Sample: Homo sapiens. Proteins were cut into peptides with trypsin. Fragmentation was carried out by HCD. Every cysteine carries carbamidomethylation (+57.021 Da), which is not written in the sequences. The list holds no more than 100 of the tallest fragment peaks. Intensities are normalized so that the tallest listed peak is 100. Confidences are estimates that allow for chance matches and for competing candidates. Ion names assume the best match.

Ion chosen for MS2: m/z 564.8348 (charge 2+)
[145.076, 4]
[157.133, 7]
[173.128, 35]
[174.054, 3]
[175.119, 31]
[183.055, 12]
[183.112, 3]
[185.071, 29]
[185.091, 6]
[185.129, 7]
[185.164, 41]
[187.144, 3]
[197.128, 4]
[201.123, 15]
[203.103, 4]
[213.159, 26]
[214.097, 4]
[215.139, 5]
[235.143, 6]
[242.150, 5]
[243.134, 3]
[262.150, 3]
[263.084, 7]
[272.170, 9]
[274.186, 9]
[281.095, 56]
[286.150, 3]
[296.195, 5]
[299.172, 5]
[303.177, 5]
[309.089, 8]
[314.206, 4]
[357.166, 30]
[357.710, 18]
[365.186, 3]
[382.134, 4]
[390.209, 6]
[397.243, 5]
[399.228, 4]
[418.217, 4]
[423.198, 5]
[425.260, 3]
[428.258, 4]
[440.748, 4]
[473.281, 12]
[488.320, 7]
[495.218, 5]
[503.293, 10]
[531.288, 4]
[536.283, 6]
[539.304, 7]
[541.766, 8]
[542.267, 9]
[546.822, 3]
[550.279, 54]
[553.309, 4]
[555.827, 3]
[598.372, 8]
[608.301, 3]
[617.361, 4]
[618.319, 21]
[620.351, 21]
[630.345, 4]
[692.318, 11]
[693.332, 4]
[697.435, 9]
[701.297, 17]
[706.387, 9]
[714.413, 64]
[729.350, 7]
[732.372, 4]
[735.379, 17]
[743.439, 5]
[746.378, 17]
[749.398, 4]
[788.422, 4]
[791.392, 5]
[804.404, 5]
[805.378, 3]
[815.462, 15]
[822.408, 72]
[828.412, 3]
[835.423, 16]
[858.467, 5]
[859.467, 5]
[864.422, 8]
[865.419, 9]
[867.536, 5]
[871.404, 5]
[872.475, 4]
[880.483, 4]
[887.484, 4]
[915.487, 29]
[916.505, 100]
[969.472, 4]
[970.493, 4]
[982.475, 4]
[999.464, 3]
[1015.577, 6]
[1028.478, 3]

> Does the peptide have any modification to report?
Yes, it has deamidation on Q6.

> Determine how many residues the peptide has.
Length: 10 residues.

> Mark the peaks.
175.119  y1
488.320  y4
617.361  y5
714.413  y6
357.710  y6^2+
815.462  y7
916.505  y8
1015.577  y9
213.159  b2
314.206  b3
399.228  y7-18^2+
296.195  b3-18
397.243  b4-18
185.164  a2
555.827  precursor-18^2+

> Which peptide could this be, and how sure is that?
IVTTPQ(+0.98)TVLR [almost certain]

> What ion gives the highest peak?
At m/z 916.505: y8, corresponding to the last 8 residues (TTPQTVLR), charge 1+.

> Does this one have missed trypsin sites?
Zero missed sites.

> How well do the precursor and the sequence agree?
theoretical_mz=564.8348; error=0.0 ppm.

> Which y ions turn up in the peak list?
y1, y4, y5, y6, y7, y8 and y9.